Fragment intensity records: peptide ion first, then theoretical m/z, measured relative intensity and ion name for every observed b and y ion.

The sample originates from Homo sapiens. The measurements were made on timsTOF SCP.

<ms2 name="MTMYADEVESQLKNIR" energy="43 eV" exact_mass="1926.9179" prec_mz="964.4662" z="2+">
<mz>364.14 402.25 598.24 288.20 527.20 858.52 530.34 771.48 1086.63 643.42 713.26 233.10 987.56 1401.73</mz>
<rel>1000 615 590 521 521 393 385 359 325 291 265 179 85 77</rel>
<assignment>"b3" "y3" "b5" "y2" "b4" "y7" "y4" "y6" "y9" "y5" "b6" "b2" "y8" "y12"</assignment>
</ms2>

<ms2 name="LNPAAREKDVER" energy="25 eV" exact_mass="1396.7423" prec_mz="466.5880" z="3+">
<mz>403.23 642.84 501.77 585.81 312.18 228.13 537.29 518.26 646.35 467.26 752.40 775.39 304.16</mz>
<rel>1000 857 793 778 651 548 524 492 492 413 357 190 175</rel>
<assignment>"y3" "y11 2+" "y8 2+" "y10 2+" "b6 2+" "b2" "y9 2+" "y4" "y5" "b5" "b7" "y6" "y2"</assignment>
</ms2>

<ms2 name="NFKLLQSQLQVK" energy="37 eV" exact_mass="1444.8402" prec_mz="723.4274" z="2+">
<mz>702.41 390.21 487.32 503.30 830.47 374.24 262.12 943.56 616.38 831.47 1056.64 744.44</mz>
<rel>1000 865 585 577 567 532 496 469 459 406 406 207</rel>
<assignment>"y6" "b3" "y4" "b4" "y7" "y3" "b2" "y8" "b5" "b7" "y9" "b6"</assignment>
</ms2>

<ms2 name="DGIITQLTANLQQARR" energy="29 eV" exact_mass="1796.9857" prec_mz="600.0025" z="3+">
<mz>700.39 529.30 756.93 649.87 658.37 628.33 399.22 885.50 813.48 286.14 530.32 585.84 1170.67 956.54</mz>
<rel>1000 732 655 631 435 411 339 298 280 274 274 113 107 54</rel>
<assignment>"y12 2+" "y9 2+" "y13 2+" "y11 2+" "y5" "b6" "b4" "y7" "y14 2+" "b3" "y4" "y10 2+" "y10" "y8"</assignment>
</ms2>

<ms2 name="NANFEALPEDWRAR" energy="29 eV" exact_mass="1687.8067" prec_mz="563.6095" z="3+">
<mz>557.29 465.23 294.67 588.34 621.81 929.46 521.78 752.37 447.20 703.36 787.89 695.35 757.85 300.13 402.26</mz>
<rel>1000 667 613 509 383 320 288 288 284 275 261 257 252 234 207</rel>
<assignment>"y9 2+" "y7 2+" "y4 2+" "y4" "y10 2+" "y7" "y8 2+" "y12 2+" "b4" "y5" "y13 2+" "y11 2+" "b13 2+" "b3" "y3"</assignment>
</ms2>

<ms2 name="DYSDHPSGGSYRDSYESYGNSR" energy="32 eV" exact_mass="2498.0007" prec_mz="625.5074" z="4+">
<mz>433.22 366.13 941.40 908.86 952.37 892.88 279.10 618.22 596.28 812.35 683.31 376.19 844.33 762.80 1177.48 342.16</mz>
<rel>1000 538 526 416 410 387 347 330 324 301 295 289 283 260 243 150</rel>
<assignment>"y4" "b3" "y17 2+" "b16 2+" "b17 2+" "y16 2+" "b2" "b5" "y5" "y7" "y6" "y3" "b15 2+" "b14 2+" "y10" "y6 2+"</assignment>
</ms2>

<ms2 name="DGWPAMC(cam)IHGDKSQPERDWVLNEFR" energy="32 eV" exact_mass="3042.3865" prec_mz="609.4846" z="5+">
<mz>838.41 359.14 678.36 482.26 451.23 322.19 565.27 730.87 283.14</mz>
<rel>1000 713 648 639 583 519 481 306 185</rel>
<assignment>"y13 2+" "b3" "y5" "y7 2+" "y3" "y2" "y4" "y11 2+" "y4 2+"</assignment>
</ms2>